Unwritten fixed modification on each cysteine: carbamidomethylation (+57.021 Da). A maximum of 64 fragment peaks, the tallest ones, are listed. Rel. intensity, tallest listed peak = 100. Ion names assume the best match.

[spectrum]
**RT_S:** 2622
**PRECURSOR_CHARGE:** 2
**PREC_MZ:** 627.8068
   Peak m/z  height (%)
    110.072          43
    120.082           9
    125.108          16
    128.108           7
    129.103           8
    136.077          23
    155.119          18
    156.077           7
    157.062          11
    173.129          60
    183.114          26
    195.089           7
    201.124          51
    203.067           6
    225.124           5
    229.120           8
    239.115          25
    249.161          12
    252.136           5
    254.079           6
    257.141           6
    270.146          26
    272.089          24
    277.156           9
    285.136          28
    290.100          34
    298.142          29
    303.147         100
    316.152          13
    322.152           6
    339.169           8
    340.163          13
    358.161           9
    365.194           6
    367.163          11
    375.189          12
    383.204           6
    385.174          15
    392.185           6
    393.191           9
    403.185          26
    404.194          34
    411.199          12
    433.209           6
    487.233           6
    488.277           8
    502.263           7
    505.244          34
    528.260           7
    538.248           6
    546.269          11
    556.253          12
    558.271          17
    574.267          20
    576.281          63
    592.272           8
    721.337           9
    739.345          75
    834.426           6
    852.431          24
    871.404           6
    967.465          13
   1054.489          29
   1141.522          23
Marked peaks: 303.147 -> y2; 739.345 -> y6; 576.281 -> y5; 173.129 -> a2; 201.124 -> b2; 110.072 -> immonium H; 290.100 -> int(SSD); 505.244 -> y4; 404.194 -> y3; 298.142 -> int(SDL-H2O); 1054.489 -> y9; 285.136 -> y2-H2O; 270.146 -> b3-H2O; 183.114 -> b2-H2O; 403.185 -> b4; 239.115 -> int(TH); 272.089 -> int(SSD-H2O); 852.431 -> y7; 136.077 -> immonium Y; 1141.522 -> y10; 558.271 -> y5-H2O; 385.174 -> b4-H2O; 316.152 -> int(SDL); 967.465 -> y8; 340.163 -> int(TTH); 375.189 -> a4; 411.199 -> int(ATTH); 249.161 -> int(LY-CO); 277.156 -> int(LY); 721.337 -> y6-H2O; 120.082 -> immonium F; 229.120 -> int(DL); 322.152 -> int(TTH-H2O); 203.067 -> int(SD); 487.233 -> y4-H2O; 392.185 -> int(DLY); 834.426 -> y7-H2O
Shortlist:
1) LSSDLYATTHF [99%]
PTMs: none
Chemical formula: C57H83N13O19
Calculated mass: 1253.5928 Da
Mass error: +5.0 ppm
Matched intensity: 80%
Taxon: Homo sapiens
Neutral mass: 1253.599 Da

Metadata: The sample was taken from Homo sapiens. Fragmentation by HCD.